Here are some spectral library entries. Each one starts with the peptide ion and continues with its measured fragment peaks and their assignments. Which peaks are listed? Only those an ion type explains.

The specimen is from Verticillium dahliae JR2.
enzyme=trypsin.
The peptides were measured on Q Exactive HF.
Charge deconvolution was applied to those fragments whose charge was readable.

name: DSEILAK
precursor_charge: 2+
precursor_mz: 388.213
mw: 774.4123
mass_to_charge: [60.0452, 84.0452, 84.0815, 86.0971, 88.0401, 101.1078, 102.0557, 129.1026, 130.0867, 147.1133, 175.0717, 185.0565, 189.0878, 199.0714, 199.1805, 200.1397, 203.0666, 215.1391, 217.0828, 218.1503, 227.1746, 243.1340, 314.0990, 330.1647, 331.2348, 332.1088, 427.2530, 444.3186, 555.3494, 573.3632, 660.3906]
rel_int: [11.3, 9.5, 32.5, 67.8, 45.1, 3.0, 21.9, 43.9, 27.1, 60.2, 100.0, 19.5, 12.0, 11.2, 8.0, 13.8, 24.6, 11.5, 16.4, 85.0, 10.5, 21.9, 29.3, 6.9, 72.8, 11.2, 2.7, 55.9, 9.1, 30.4, 6.1]
assignment: ["imm(S)", "imm(E-H2O)", "imm(K-NH3)", "imm(L/I)", "a1+", "imm(K)", "imm(E)", "y1-H2O+", "y1-NH3+", "y1+", "a2+", "b2-H2O+", "int(SE-CO)", "int(SE-H2O)", "int(IL-CO)", "y2-H2O+", "b2+", "int(EI-CO)", "int(SE)", "y2+", "int(IL)", "int(EI)", "b3-H2O+", "int(SEI)", "y3+", "b3+", "int(EILA)", "y4+", "y5-H2O+", "y5+", "y6+"]
Confidence in the match: 99%

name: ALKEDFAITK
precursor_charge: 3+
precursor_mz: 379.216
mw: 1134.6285
mass_to_charge: [84.0451, 84.0815, 86.0972, 101.1078, 120.0812, 129.1026, 130.0866, 147.1131, 157.1339, 185.1285, 187.1447, 213.1229, 215.1390, 230.1502, 240.1347, 242.1870, 248.1608, 258.1453, 279.1488, 334.1404, 355.1615, 361.2459, 373.1724, 374.1342, 392.1440, 432.2821, 442.2691, 447.2267, 463.1823, 467.7490, 520.2406, 557.2944, 579.3486, 676.3660, 694.3781, 704.3657, 805.4052, 823.4187, 951.5129]
rel_int: [3.0, 63.3, 94.1, 4.7, 81.2, 100.0, 29.1, 49.3, 55.9, 20.6, 9.7, 2.3, 6.6, 22.2, 7.0, 5.2, 80.0, 2.8, 4.9, 5.8, 5.1, 39.7, 17.1, 2.4, 6.2, 39.0, 5.5, 3.5, 5.6, 7.1, 8.1, 29.4, 7.0, 35.4, 5.6, 16.0, 2.9, 17.9, 12.5]
assignment: ["imm(E-H2O)", "imm(K-NH3)", "imm(L/I)", "imm(K)", "imm(F)", "y1-H2O+", "y1-NH3+", "y1+", "a2+", "b2+", "int(IT-CO)", "b4-NH3++", "int(IT)", "y2-H2O+", "int(KE-H2O)", "int(LK)", "y2+", "int(KE)", "b5++", "int(DFA)", "int(KED-H2O)", "y3+", "int(KED)", "int(EDF-H2O)", "int(EDF)", "y4+", "b4+", "int(DFAI)", "int(EDFA)", "y8-NH3++", "int(KEDF)", "b5+", "y5+", "y6-H2O+", "y6+", "b6+", "y7-H2O+", "y7+", "y8+"]
Confidence in the match: 99%

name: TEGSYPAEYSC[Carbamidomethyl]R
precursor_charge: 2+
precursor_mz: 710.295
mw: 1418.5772
mass_to_charge: [136.0760, 169.0979, 175.1197, 203.1031, 231.0982, 270.1089, 288.1198, 357.1412, 375.1520, 422.1820, 520.2076, 585.2462, 714.2897, 785.3267, 865.3573, 882.3781, 1045.4471, 1132.4688, 1189.4966]
rel_int: [13.5, 1.2, 3.3, 16.3, 14.3, 2.3, 4.7, 8.7, 5.0, 3.4, 3.8, 9.4, 5.0, 7.0, 2.7, 100.0, 13.7, 3.3, 23.7]
assignment: ["imm(Y)", "int(PA)", "y1+", "a2+", "b2+", "b3-H2O+", "b3+", "b4-H2O+", "b4+", "y3+", "b5-H2O+", "y4+", "y5+", "y6+", "y7-NH3+", "y7+", "y8+", "y9+", "y10+"]
Confidence in the match: 99%

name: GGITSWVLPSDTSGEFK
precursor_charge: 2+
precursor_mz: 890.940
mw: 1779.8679
mass_to_charge: [129.1024, 159.0922, 215.1396, 228.1339, 258.1617, 272.1612, 274.1185, 286.1541, 294.1808, 300.1176, 311.1700, 329.1816, 355.1730, 357.1544, 373.1867, 375.1642, 398.2003, 416.2158, 480.2423, 584.2845, 668.3223, 673.3699, 701.3618, 796.4364, 870.3838, 949.4225, 967.4369, 1080.5204, 1179.5900, 1365.6541, 1452.6899]
rel_int: [3.3, 6.1, 1.9, 5.7, 2.3, 1.6, 2.8, 3.0, 2.4, 1.4, 4.8, 7.9, 1.7, 3.1, 1.7, 3.1, 2.7, 1.7, 1.5, 6.3, 8.3, 2.5, 2.0, 2.1, 5.6, 5.3, 100.0, 45.1, 29.9, 9.1, 6.2]
assignment: ["y1-H2O+", "imm(W)", "int(IT)", "b3+", "int(WV-CO)", "int(GIT)", "int(SW)", "int(WV)", "y2+", "int(PSD)", "b4-H2O+", "b4+", "int(SWV-H2O)", "int(TSW-H2O)", "int(SWV)", "int(TSW)", "b5-H2O+", "b5+", "y4+", "b6-H2O+", "y6+", "a7+", "b7+", "b8-H2O+", "y8+", "y9-H2O+", "y9+", "y10+", "y11+", "y12+", "y13+"]
Confidence in the match: 99%

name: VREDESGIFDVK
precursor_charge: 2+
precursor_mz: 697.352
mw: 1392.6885
mass_to_charge: [120.0811, 129.1025, 130.0865, 147.1130, 228.1700, 239.1496, 246.1816, 263.1024, 361.2096, 500.2454, 508.2784, 629.2859, 716.3192, 773.3431, 858.4313, 886.4269, 1005.4984, 1033.4960, 1148.5215, 1247.5894, 1393.6976]
rel_int: [11.8, 17.3, 13.4, 24.3, 4.1, 4.2, 34.7, 7.4, 5.6, 7.9, 5.4, 4.2, 1.3, 22.7, 10.2, 29.5, 4.8, 9.0, 100.0, 10.8, 90.3]
assignment: ["imm(F)", "y1-H2O+", "y1-NH3+", "y1+", "y2-H2O+", "b2-NH3+", "y2+", "int(FD)", "y3+", "b4+", "y4+", "b5+", "b6+", "b7+", "a8+", "b8+", "a9+", "b9+", "b10+", "b11+", "precursor+"]
Confidence in the match: 99%